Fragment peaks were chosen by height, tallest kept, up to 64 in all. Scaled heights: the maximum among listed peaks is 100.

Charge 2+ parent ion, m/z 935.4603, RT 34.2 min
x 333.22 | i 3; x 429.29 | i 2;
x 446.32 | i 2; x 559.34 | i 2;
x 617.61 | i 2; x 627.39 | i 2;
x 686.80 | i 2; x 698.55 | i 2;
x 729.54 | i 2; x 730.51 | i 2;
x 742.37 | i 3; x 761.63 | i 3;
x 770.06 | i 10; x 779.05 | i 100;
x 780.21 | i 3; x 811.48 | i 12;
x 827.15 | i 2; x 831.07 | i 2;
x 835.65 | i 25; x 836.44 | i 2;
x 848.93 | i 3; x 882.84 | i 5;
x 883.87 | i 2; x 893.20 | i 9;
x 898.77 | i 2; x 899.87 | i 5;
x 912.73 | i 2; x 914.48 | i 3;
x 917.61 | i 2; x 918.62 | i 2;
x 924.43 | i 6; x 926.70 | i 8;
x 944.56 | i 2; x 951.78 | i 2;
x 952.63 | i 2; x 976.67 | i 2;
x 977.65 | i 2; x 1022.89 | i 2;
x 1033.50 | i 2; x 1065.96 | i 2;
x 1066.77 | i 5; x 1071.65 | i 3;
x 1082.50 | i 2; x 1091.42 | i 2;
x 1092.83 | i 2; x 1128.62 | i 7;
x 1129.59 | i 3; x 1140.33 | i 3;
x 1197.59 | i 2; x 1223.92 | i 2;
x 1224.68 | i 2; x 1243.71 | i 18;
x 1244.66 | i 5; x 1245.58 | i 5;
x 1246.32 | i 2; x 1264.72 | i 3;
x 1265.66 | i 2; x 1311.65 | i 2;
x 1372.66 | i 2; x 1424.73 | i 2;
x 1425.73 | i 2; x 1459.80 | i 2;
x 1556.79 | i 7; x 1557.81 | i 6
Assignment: LSLPSEN[Deamidated]GFYSDIIADK [0.99]
PTMs: deamidation on N7; Monoisotopic mass: 1868.9044 Da; Matched intensity: 66%; Neutral mass: 1868.906 Da
Identified fragments:
x 333.22 | i 3 | assignment y3; x 429.29 | i 2 | assignment y4-17;
x 446.32 | i 2 | assignment ?; x 559.34 | i 2 | assignment ?;
x 617.61 | i 2 | assignment ?; x 627.39 | i 2 | assignment ?;
x 686.80 | i 2 | assignment ?; x 698.55 | i 2 | assignment ?;
x 729.54 | i 2 | assignment ?; x 730.51 | i 2 | assignment ?;
x 742.37 | i 3 | assignment b7; x 761.63 | i 3 | assignment y7;
x 770.06 | i 10 | assignment y14-18^2; x 779.05 | i 100 | assignment y14^2;
x 780.21 | i 3 | assignment ?; x 811.48 | i 12 | assignment ?;
x 827.15 | i 2 | assignment ?; x 831.07 | i 2 | assignment ?;
x 835.65 | i 25 | assignment y15^2; x 836.44 | i 2 | assignment ?;
x 848.93 | i 3 | assignment ?; x 882.84 | i 5 | assignment ?;
x 883.87 | i 2 | assignment ?; x 893.20 | i 9 | assignment ?;
x 898.77 | i 2 | assignment ?; x 899.87 | i 5 | assignment ?;
x 912.73 | i 2 | assignment ?; x 914.48 | i 3 | assignment ?;
x 917.61 | i 2 | assignment ?; x 918.62 | i 2 | assignment a9;
x 924.43 | i 6 | assignment y8; x 926.70 | i 8 | assignment p-18^2;
x 944.56 | i 2 | assignment ?; x 951.78 | i 2 | assignment ?;
x 952.63 | i 2 | assignment ?; x 976.67 | i 2 | assignment ?;
x 977.65 | i 2 | assignment ?; x 1022.89 | i 2 | assignment ?;
x 1033.50 | i 2 | assignment ?; x 1065.96 | i 2 | assignment ?;
x 1066.77 | i 5 | assignment ?; x 1071.65 | i 3 | assignment y9;
x 1082.50 | i 2 | assignment ?; x 1091.42 | i 2 | assignment ?;
x 1092.83 | i 2 | assignment ?; x 1128.62 | i 7 | assignment y10;
x 1129.59 | i 3 | assignment y10 iso1; x 1140.33 | i 3 | assignment ?;
x 1197.59 | i 2 | assignment ?; x 1223.92 | i 2 | assignment ?;
x 1224.68 | i 2 | assignment ?; x 1243.71 | i 18 | assignment y11;
x 1244.66 | i 5 | assignment y11 iso1; x 1245.58 | i 5 | assignment ?;
x 1246.32 | i 2 | assignment ?; x 1264.72 | i 3 | assignment ?;
x 1265.66 | i 2 | assignment ?; x 1311.65 | i 2 | assignment b12;
x 1372.66 | i 2 | assignment y12; x 1424.73 | i 2 | assignment b13;
x 1425.73 | i 2 | assignment ?; x 1459.80 | i 2 | assignment y13;
x 1556.79 | i 7 | assignment y14; x 1557.81 | i 6 | assignment y14 iso1

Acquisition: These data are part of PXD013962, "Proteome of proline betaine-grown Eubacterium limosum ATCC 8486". The sample originates from Eubacterium limosum. Sample conditions: strain: ATCC 8486; material: cells; medium: defined medium with 50 mM proline betaine; treatment: growth substrate proline betaine. Digestion enzyme: trypsin. Which instrument? Orbitrap Fusion. MS2 resolution: low (0.5 m/z tolerance).